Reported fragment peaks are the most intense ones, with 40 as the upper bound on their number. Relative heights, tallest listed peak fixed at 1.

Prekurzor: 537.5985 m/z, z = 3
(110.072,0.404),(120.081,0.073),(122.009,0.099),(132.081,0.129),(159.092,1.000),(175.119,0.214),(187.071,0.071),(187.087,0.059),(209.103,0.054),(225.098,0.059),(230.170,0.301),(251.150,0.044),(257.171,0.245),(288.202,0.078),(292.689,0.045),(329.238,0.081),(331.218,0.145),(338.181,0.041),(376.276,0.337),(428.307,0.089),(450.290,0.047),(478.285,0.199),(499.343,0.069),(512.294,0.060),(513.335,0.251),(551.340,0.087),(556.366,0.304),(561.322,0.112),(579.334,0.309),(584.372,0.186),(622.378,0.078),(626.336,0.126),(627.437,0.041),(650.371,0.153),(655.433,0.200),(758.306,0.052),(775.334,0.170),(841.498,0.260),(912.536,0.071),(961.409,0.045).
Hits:
  [TMT6plex]-TFTAWC[Methylthio]NSHLR: 0.99
Mods: a TMT 6/10/11-plex tag on the N-terminus and methylthio (MMTS) blocking on C6
Elemental formula: C68[13C]4H108N19[15N]O18S2
Precursor error: +2.5 ppm
Share of listed intensity explained: 59%
Backbone bonds with an ion: 9 of 10
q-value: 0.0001
Neutral mass: 1609.774 Da
Order not fixed by the main ion series: S8-H9
Fragment matches: 159.09 (imm(W)) | 110.07 (imm(H)) | 579.33 (b3) | 230.17 (cleaved tag) | 175.12 (y1) | 478.29 (b2) | 775.33 (y6) | 650.37 (b4) | 331.22 (b1) | 626.34 (y5) | 561.32 (b3-H2O) | 551.34 (a3) | 288.20 (y2) | 622.38 (a4) | 120.08 (imm(F)) | 512.29 (y4) | 225.10 (internal SH) | 758.31 (y6-NH3) | 450.29 (a2) | 961.41 (y7) | 251.15 (internal HL) | 338.18 (internal SHL)

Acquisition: The sample was taken from Oryctolagus cuniculus. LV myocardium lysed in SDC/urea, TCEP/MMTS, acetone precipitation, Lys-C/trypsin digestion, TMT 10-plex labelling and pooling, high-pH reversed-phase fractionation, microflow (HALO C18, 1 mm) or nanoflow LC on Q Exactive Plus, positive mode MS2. Conditions of this sample: strain: New Zealand White; material: left ventricular myocardium; tmt channels: daunorubicin-treated and saline control, 3 animals each. The proteins were cleaved with trypsin. Fragmentation was carried out by HCD.